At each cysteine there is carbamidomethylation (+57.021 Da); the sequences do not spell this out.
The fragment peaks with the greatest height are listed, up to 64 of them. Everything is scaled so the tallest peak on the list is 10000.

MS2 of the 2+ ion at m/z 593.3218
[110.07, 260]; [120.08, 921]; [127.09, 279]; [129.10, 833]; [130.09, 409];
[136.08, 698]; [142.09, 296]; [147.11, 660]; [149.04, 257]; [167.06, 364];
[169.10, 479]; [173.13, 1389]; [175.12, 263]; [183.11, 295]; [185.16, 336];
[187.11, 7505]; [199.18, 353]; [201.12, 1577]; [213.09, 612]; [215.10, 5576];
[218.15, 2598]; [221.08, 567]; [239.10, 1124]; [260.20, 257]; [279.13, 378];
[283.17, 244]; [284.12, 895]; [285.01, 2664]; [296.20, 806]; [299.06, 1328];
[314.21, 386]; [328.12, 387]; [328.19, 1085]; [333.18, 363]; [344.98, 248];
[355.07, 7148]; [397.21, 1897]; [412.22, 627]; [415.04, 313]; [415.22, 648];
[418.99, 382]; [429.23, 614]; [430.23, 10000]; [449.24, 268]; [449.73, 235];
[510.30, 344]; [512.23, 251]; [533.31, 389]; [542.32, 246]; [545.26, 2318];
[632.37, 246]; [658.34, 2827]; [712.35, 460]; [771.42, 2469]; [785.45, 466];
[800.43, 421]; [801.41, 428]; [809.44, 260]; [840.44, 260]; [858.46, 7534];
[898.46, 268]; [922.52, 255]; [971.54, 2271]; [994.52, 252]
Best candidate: DVISLLDPDAK (0.99)
PTMs: none
Elemental formula: C52H88N12O19
Monoisotopic mass: 1184.6289 Da
Mass error: +0.2 ppm
Residues the ladder does not order: D1-V2
Peak labels: 129.10 [y1-H2O], 130.09 [y1-NH3], 147.11 [y1], 187.11 [a2], 201.12 [y2-NH3], 213.09 [internal DP], 215.10 [b2], 218.15 [y2], 284.12 [internal PDA], 296.20 [internal ISL-H2O], 314.21 [internal ISL], 328.12 [internal DPD], 328.19 [b3], 333.18 [y3], 397.21 [b4-H2O], 412.22 [y4-H2O], 415.22 [b4], 429.23 [internal SLLD], 430.23 [y4], 510.30 [b5-H2O], 545.26 [y5], 658.34 [y6], 771.42 [y7], 858.46 [y8], 971.54 [y9]

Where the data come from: Protein digestion was performed with trypsin. Charge deconvolution was applied to those fragments whose charge was readable.